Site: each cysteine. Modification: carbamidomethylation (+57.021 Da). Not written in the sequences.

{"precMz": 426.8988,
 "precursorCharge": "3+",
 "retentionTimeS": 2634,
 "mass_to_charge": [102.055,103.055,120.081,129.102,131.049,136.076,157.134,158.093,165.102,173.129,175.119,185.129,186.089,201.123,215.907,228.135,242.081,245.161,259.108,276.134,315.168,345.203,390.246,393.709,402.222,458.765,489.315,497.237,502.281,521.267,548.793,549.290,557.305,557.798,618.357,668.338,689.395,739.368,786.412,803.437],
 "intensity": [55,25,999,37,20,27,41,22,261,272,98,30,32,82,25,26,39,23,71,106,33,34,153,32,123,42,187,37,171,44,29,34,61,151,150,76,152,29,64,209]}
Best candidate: FQSLNAEVSKR 0.99
Molecular formula: C55H91N17O18
Precursor error: +1.4 ppm
Protein match: Leukocyte elastase inhibitor A (Serpinb1a, Q9D154)
Residues: 70-80
Measured neutral mass: 1277.675 Da
Order not shown by the fragments: F1-Q2, S9-K10
Interpreted peaks: y1 (175.119), y3 (390.246), y4 (489.315), y4++ (245.161), y5 (618.357), y6 (689.395), y6++ (345.203), y7 (803.437), y7++ (402.222), y8++ (458.765), y9++ (502.281), b2 (276.134), y1-NH3 (158.093), y7-NH3 (786.412), y7-NH3++ (393.709), y10-H2O++ (557.305), y10-NH3++ (557.798), b2-NH3 (259.108), internal SL-CO (173.129), internal NA (186.089), internal SL (201.123), internal LN (228.135), internal SLN (315.168), immonium E (102.055), immonium F (120.081)

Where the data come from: The sample originates from Mus musculus. Sample details: genotype: wild type; health: healthy. Protease for the digest: trypsin. Acquired on Q Exactive HF-X with HCD.